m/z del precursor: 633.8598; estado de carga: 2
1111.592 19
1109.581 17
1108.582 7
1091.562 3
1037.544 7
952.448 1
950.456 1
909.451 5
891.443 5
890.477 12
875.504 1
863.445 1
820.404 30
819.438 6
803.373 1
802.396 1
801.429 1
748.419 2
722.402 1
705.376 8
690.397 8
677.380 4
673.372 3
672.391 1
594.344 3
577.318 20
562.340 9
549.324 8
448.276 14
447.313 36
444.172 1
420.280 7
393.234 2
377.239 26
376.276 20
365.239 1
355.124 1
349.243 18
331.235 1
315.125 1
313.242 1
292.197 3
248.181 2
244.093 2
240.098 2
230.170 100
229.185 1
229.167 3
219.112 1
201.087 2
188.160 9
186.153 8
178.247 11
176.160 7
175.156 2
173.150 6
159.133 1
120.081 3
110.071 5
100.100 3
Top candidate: (tmt)-FAEQDAK(tmt) (prob. 99%)
Bond coverage: 6 of 6
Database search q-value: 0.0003
Source protein: Peptidyl-prolyl cis-trans isomerase FKBP5 (FKBP5, Q13451)
Location: 416-422
Measured neutral mass: 1265.705 Da
Order taken from the database: none
Matched peaks: F immonium (120.081), internal AE (201.087), cleaved tag (230.170), internal QD (244.093), a1 (349.243), y1 (376.276), b1 (377.239), a2 (420.280), internal AEQD (444.172), y2 (447.313), b2 (448.276), a3 (549.324), y3 (562.340), b3 (577.318), y4-H2O (672.391), y4-NH3 (673.372), a4 (677.380), y4 (690.397), b4 (705.376), y5-H2O (801.429), b5-H2O (802.396), b5-NH3 (803.373), y5 (819.438), b5 (820.404), a6 (863.445), y6 (890.477), b6 (891.443)

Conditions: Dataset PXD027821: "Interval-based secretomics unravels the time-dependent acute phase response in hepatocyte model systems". Sample source (organism): Homo sapiens. Conditions of this sample: material: secretome (cell culture supernatant). Enzymatic digestion was performed using trypsin. Measured on Q Exactive.